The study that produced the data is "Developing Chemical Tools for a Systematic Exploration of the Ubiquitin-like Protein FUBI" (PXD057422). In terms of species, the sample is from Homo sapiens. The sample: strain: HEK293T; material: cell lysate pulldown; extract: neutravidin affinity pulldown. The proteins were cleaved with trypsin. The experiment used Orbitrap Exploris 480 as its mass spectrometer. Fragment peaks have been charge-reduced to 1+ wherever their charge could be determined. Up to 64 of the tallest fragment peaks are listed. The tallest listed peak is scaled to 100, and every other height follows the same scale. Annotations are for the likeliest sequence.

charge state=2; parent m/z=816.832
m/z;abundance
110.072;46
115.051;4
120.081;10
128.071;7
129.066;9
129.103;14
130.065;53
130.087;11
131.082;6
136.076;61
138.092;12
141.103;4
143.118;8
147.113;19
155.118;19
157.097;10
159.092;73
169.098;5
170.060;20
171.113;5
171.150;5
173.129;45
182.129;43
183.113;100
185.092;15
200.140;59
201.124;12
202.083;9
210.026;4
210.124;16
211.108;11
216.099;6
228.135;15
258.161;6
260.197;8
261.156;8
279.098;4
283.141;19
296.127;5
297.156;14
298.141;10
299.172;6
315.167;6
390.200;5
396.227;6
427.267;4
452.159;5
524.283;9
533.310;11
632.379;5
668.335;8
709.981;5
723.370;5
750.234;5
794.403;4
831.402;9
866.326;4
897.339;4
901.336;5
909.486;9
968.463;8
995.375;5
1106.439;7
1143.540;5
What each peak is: y2-H2O (115.051), a3 (202.083)
Sequences that fit:
1) GDGGGDGGGGGPSRGGSTGGGG | very low, 35%
2) other | medium, 65%